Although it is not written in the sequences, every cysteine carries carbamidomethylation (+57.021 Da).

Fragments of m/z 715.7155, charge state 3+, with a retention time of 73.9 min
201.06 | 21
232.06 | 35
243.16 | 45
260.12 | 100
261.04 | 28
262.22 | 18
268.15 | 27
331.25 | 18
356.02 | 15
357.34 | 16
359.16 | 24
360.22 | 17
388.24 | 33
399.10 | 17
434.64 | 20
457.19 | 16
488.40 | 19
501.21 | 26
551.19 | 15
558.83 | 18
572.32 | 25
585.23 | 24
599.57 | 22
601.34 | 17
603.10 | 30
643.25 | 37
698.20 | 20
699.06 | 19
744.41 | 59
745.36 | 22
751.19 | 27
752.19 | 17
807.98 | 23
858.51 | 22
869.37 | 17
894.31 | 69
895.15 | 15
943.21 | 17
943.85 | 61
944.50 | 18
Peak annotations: 260.12 y2+ +LK | 331.25 y3+ +A | 388.24 y4+ +G | 572.32 y6+ +AI | 643.25 y7+ +A | 744.41 y8+ +T | 807.98 y16++ | 858.51 y17++ +T | 894.31 y18++ +A | 359.16 b3+ +VCV | 243.16 y2-NH3+ | 232.06 a2+ | 501.21 y5+ or y11++ | 943.85 y19++ or b19++ | 745.36 y8+ isotope
Call: VCVATLSDIYSGITAAIGALK + a sodium ion in place of a proton (+21.982 Da) (site open)
How sure: 90%
From protein: Citrate synthase 2 (citZ, P39120)

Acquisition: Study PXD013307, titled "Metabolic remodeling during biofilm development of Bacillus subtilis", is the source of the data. Sample organism: Bacillus subtilis subsp. subtilis NCIB 3610 = ATCC 6051 = DSM 10. Protease: trypsin. MS/MS fragmentation: HCD. Expect fragment mass errors of up to 0.5 m/z.